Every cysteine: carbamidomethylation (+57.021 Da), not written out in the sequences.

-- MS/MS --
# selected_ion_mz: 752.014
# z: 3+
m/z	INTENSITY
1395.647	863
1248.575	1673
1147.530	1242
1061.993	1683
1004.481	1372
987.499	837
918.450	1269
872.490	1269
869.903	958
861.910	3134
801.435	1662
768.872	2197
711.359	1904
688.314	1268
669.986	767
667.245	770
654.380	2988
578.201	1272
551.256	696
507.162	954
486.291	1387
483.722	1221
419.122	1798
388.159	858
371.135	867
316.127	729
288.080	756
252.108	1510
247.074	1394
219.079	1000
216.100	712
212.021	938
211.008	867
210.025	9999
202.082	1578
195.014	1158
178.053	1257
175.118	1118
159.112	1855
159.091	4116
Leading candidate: MDGDLWDKVLDENNDYRR (prob. 90%)
Monoisotopic mass: 2253.0120 Da
Explained intensity: 37%
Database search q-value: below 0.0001
Protein: Clathrin heavy chain 2 (CHC2, Q0WLB5)
Protein's organism: Arabidopsis thaliana
Ion assignments:
m/z 175.118: y1
m/z 483.722: y7++
m/z 711.359: y11++
m/z 768.872: y12++
m/z 861.910: y13++
m/z 918.450: y14++
m/z 1004.481: y16++
m/z 669.986: y16+++
m/z 1061.993: y17++
m/z 247.074: b2
m/z 419.122: b4
m/z 219.079: a2
m/z 288.080: int DGD
m/z 159.091: imm(W)

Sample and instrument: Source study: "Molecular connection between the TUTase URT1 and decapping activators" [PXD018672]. The sample derives from Arabidopsis thaliana. Arabidopsis plants expressing tagged URT1 or a mutant form (m1URT1) were used for immunoprecipitation with formaldehyde crosslinking, followed by LC-MS/MS to find URT1 interacting proteins. Tagged-URT1 pull-downs were compared with control pull-downs from Col-0 or GFP-only plants. Protease: trypsin.